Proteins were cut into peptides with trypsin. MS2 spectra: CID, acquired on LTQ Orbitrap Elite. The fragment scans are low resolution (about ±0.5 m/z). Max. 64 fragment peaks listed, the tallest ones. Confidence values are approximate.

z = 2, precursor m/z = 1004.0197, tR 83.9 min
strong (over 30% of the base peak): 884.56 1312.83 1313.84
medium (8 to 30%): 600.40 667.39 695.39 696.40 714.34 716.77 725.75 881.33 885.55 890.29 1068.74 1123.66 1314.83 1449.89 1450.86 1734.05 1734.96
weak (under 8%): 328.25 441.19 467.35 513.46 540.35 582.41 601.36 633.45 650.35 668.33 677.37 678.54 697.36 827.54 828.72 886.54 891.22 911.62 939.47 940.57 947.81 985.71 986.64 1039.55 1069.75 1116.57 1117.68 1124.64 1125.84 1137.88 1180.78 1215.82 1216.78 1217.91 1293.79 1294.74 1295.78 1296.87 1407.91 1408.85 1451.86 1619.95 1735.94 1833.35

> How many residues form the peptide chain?
Length: 18 residues.

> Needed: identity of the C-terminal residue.
Arginine, symbol R.

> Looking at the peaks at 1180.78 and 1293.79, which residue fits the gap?
For a gap of 113.01, the match is leucine or isoleucine (L/I), with residue mass 113.08.

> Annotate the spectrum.
y5 (600.40), y6 (714.34), y7 (827.54), y8 (884.56), y10 (1068.74), y11 (1215.82), y12 (1312.83), y13 (1449.89), y13++ (725.75), y16++ (890.29), y17++ (947.81), b6 (695.39), b8 (939.47), b10 (1123.66), b11 (1180.78), b12 (1293.79), b13 (1407.91), b16 (1734.05), y5-H2O (582.41), y12-NH3 (1295.78), y13-H2O++ (716.77), y16-H2O++ (881.33), b4-H2O (441.19), b5-H2O (540.35), b6-H2O (677.37), a6 (667.39), a8 (911.62), y5 13C (601.36), b6-H2O 13C (678.54), b6 13C (696.40), y8 13C (885.55), b8 13C (940.57), y10 13C (1069.75), b10 13C (1124.64), y11 13C (1216.78), y12-NH3 13C (1296.87), y12 13C (1313.84), b13 13C (1408.85), y13 13C (1450.86), b16 13C (1734.96)

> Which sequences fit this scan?
LDETVHPFAIGLNPNDVR
Chance of being right: 0.99
Also possible: nothing close

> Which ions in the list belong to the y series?
y5, y6, y7, y8, y10, y11, y12, y13, y16 and y17.

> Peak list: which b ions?
b6, b8, b10, b11, b12, b13 and b16.

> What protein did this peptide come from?
Metal-dependent carboxypeptidase (HNR31_002281, A0A7V9Z7J1), residues 230 to 247.